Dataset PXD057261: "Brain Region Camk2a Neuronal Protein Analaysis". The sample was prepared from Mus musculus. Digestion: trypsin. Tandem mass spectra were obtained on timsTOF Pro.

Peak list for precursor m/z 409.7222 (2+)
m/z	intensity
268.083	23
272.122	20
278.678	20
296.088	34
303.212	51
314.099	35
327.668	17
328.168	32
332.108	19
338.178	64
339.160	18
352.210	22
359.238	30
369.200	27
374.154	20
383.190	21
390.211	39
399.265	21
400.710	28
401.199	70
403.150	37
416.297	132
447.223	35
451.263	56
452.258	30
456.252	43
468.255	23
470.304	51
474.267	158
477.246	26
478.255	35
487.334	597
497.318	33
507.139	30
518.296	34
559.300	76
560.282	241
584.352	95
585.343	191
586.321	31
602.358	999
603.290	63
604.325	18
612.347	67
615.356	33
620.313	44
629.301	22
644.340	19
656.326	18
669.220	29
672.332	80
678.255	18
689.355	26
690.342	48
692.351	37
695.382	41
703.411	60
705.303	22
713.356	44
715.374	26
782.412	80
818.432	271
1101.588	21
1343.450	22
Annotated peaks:
303.212 y2 +RK
416.297 y3 +L
487.334 y4 +A
602.358 y5 +D
703.411 y6 +T
352.210 y6++
332.108 b3 +[+27.9949]-STD
403.150 b4 +A
672.332 b6 +LR
399.265 y3-NH3
470.304 y4-NH3
584.352 y5-H2O
585.343 y5-NH3
314.099 b3-H2O
327.668 b6-H2O++
400.710 prec-H2O++
818.432 prec
401.199 internal TDAL
456.252 internal DALR
Call: [+27.9949]-STDALRK
Confidence in the match: medium, 80%
Other contenders: S[+27.9949]TDALRK [very low, 10%]
Too few site-determining ions to place the modification firmly.
Protein match: Plasma membrane calcium-transporting ATPase 1 (Atp2b1, G5E829)
Residues: 42-48
Taxon: Mus musculus